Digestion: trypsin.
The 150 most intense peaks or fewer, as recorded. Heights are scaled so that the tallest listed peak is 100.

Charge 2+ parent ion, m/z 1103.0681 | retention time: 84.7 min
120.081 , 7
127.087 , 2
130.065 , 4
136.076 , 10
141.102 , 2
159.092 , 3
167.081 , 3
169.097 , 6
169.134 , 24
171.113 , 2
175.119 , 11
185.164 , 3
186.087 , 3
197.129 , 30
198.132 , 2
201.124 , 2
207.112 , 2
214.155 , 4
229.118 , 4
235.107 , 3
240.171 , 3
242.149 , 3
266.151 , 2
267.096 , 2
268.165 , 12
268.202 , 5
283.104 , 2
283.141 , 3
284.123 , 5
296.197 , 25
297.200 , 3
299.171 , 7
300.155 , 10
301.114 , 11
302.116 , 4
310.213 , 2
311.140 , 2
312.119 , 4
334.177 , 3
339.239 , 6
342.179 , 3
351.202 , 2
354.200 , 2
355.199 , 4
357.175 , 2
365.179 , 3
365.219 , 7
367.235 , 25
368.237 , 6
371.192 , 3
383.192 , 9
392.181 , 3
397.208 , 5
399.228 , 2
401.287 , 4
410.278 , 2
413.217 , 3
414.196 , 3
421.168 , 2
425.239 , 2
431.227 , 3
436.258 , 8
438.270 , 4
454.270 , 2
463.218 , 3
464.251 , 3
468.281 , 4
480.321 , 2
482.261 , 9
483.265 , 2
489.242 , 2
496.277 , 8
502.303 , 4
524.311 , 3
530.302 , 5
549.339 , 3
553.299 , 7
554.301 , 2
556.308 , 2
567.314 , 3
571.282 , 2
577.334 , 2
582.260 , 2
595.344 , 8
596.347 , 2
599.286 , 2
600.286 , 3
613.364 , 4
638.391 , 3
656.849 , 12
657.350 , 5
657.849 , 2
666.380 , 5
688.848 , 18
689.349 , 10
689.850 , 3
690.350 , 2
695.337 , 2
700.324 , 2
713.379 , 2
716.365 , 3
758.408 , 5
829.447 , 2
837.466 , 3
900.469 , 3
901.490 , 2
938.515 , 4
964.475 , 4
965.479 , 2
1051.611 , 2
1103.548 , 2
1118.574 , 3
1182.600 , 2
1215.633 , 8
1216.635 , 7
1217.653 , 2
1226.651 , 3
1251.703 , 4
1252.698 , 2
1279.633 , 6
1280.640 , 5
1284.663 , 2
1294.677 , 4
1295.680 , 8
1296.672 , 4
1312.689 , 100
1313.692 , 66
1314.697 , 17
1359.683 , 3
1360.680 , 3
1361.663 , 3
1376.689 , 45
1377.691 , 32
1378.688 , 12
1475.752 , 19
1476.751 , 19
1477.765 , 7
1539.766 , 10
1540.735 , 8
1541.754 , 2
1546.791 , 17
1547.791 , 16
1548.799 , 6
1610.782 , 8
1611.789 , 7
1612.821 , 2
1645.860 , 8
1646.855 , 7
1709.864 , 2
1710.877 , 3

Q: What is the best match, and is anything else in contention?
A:
1. LDAPVVAYPPFAGTEM[+15.9949]ELLR [0.99]

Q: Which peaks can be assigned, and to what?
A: imm. F = 120.081 | imm. Y = 136.076 | y1 = 175.119 | a2 = 201.124 | b2 = 229.118 | internal-APV = 268.165 | internal-DAP = 284.123 | internal-PVV = 296.197 | internal-PVV iso1 = 297.200 | b3 = 300.155 | internal-VAY = 334.177 | internal-PPF = 342.179 | internal-APVV = 367.235 | internal-APVV iso1 = 368.237 | internal-DAPV = 383.192 | b4 = 397.208 | y3 = 401.287 | internal-PPFA = 413.217 | internal-VAYP = 431.227 | a5 = 468.281 | b5 = 496.277 | b6-H2O = 577.334 | b6 = 595.344 | b6 iso1 = 596.347 | y5-CH4SO = 613.364 | a7 = 638.391 | y12-CH4SO++ = 656.849 | y12-CH4SO++ iso1 = 657.350 | y12-CH4SO++ iso2 = 657.849 | b7 = 666.380 | y12++ = 688.848 | y12++ iso1 = 689.349 | y12++ iso2 = 689.850 | y12++ iso3 = 690.350 | b8 = 829.447 | y8 = 964.475 | y8 iso1 = 965.479 | y11-CH4SO = 1215.633 | y11-CH4SO iso1 = 1216.635 | y11 = 1279.633 | y11 iso1 = 1280.640 | y12-CH4SO = 1312.689 | y12-CH4SO iso1 = 1313.692 | y12-CH4SO iso2 = 1314.697 | y12 = 1376.689 | y12 iso1 = 1377.691 | y12 iso2 = 1378.688 | y13-CH4SO = 1475.752 | y13-CH4SO iso1 = 1476.751 | y13-CH4SO iso2 = 1477.765 | y14-CH4SO = 1546.791 | y14-CH4SO iso1 = 1547.791 | y14-CH4SO iso2 = 1548.799 | y14 = 1610.782 | y14 iso1 = 1611.789 | y15-CH4SO = 1645.860 | y15-CH4SO iso1 = 1646.855 | y15 = 1709.864 | y15 iso1 = 1710.877

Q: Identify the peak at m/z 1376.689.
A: At m/z 1376.689: y12, corresponding to the last 12 residues (PPFAGTEMELLR), charge 1+.

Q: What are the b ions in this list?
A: b2, b3, b4, b5, b6, b7 and b8.

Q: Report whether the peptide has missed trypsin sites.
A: No.